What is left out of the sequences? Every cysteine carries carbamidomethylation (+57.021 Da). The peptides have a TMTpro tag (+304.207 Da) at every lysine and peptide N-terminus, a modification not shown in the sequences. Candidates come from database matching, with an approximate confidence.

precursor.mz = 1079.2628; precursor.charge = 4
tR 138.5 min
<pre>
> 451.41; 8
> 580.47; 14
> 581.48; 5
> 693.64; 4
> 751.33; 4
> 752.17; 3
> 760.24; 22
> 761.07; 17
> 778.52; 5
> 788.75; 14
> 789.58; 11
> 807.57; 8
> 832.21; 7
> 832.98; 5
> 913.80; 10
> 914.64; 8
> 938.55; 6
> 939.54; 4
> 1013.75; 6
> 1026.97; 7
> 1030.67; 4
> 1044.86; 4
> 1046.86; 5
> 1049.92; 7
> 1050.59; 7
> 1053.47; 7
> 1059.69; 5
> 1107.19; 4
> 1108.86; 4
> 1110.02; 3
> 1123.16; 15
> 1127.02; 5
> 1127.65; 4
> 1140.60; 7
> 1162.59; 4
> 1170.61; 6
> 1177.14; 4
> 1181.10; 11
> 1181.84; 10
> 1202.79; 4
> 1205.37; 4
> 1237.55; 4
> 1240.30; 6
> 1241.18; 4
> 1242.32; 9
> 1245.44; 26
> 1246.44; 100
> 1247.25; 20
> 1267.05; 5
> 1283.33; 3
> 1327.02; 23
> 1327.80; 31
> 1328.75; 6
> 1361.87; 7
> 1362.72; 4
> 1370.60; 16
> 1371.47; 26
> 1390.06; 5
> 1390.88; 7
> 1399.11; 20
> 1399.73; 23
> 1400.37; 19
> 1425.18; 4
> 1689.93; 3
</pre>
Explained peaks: [(451.41, "y1"), (580.47, "y2"), (581.48, "y2 M+1"), (693.64, "y3"), (760.24, "y11(2+)"), (788.75, "y12(2+)"), (807.57, "y4"), (913.80, "y14(2+)"), (938.55, "y5"), (939.54, "y5 M+1"), (1107.19, "b15(2+)"), (1140.60, "y7"), (1162.59, "b7"), (1245.44, "b17(2+)"), (1327.02, "b18(2+)"), (1390.88, "y21(2+)")]
Possible peptides:
1. FYPDTSFQEDEDYRDFEYSGPPPSAMMNLEK (fairly high, 90%)
Chemical formula: C181[13C]14H279N39[15N]4O63S2; Intensity explained: 25%; Cleavages seen: 13 of 30; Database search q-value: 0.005; Taxon: Homo sapiens; Measured neutral mass: 4313.022 Da

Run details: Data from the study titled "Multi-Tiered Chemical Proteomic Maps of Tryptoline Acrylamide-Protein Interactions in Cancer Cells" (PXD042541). The sample material stems from Homo sapiens. Sample conditions: strain: Ramos; material: cells. Enzyme used for proteolysis: trypsin. Ions fragmented via CID. Low-resolution MS/MS; allow 0.5 m/z on fragment masses.